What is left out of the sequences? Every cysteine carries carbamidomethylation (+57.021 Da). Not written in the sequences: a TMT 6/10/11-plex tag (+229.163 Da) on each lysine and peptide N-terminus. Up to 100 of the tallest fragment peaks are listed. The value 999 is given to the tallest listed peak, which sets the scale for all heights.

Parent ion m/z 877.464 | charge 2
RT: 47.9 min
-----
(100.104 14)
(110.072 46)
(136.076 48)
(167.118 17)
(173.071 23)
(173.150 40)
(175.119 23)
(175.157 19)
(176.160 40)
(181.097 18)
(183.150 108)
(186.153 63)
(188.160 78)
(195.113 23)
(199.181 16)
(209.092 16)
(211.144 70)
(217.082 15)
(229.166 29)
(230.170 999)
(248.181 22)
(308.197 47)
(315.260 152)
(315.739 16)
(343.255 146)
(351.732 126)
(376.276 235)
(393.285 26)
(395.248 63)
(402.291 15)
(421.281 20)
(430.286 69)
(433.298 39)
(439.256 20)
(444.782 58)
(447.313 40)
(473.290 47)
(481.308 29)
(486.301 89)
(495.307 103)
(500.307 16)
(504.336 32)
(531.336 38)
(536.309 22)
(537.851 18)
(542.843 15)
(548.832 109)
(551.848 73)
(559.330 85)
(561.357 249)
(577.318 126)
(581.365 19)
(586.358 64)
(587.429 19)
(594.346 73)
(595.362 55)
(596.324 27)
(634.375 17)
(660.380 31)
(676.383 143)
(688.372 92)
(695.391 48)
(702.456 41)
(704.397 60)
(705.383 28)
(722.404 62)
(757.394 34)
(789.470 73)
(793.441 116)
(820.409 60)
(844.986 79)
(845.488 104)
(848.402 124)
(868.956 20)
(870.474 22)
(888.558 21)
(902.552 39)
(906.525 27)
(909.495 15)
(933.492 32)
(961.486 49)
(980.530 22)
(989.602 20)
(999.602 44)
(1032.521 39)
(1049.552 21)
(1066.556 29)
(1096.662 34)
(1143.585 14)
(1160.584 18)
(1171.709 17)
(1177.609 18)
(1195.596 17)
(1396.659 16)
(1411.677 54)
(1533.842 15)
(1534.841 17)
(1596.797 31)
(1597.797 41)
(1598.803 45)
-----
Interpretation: ISEECIAQW(+31.99)K - 90%
Modifications: dioxidation on W9 | Elemental formula: C71[13C]8H126N16[15N]2O24S | Matched intensity: 47% | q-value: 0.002 | From protein: Tyrosine--tRNA ligase, cytoplasmic (Yars1, Q91WQ3) | Taxon: Mus musculus | Residues the ladder does not order: none
Labelled peaks:
230.17,intact tag
315.26,a1
343.26,b1
376.28,y1
402.29,a2
430.29,b2
531.34,a3
559.33,b3
577.32,y2-NH3
594.35,y2
660.38,a4
688.37,b4
704.40,y3-H2O
705.38,y3-NH3
722.40,y3
793.44,y4
820.41,a5
848.40,b5
868.96,precursor-NH3++
906.53,y5
933.49,a6
961.49,b6
1032.52,b7
1066.56,y6
1160.58,b8
1195.60,y7
1411.68,y9

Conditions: Origin (species): Mus musculus. Sample details: strain: C57BL/6 background; material: tibialis anterior muscle; health: mixed: healthy and Duchenne muscular dystrophy models; time: 16 weeks of age; multiplexed genotypes: wild type, mdx, mdx52 (3 mice each); fraction: IEF fraction 49. The proteins were cleaved with trypsin. Tandem mass spectra were obtained on Q Exactive by means of HCD fragmentation.